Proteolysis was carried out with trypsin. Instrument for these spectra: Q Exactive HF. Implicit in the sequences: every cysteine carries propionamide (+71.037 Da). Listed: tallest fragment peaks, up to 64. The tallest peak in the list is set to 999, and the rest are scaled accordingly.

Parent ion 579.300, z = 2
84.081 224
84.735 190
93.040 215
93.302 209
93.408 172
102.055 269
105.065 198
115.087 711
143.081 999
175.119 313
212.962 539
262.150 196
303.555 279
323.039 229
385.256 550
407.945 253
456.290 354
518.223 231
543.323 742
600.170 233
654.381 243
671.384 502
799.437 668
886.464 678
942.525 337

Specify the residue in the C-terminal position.
Arginine, i.e. R.

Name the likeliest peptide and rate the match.
AAESGAQSAPLR
ID confidence: 99%

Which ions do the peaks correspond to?
immonium E (102.06), a2 (115.09), b2 (143.08), y1 (175.12), y3 (385.26), y4 (456.29), y5 (543.32), y6 (671.38), y8 (799.44), y9 (886.46)

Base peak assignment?
m/z 143.081 is labelled b2, which refers to the first 2 residues (AA), charge 1+.

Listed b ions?
b2.

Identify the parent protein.
Peptidyl-prolyl cis-trans isomerase FKBP4 (FKBP4, Q9TRY0), residues 8 to 19.

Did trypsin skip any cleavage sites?
Count: 0.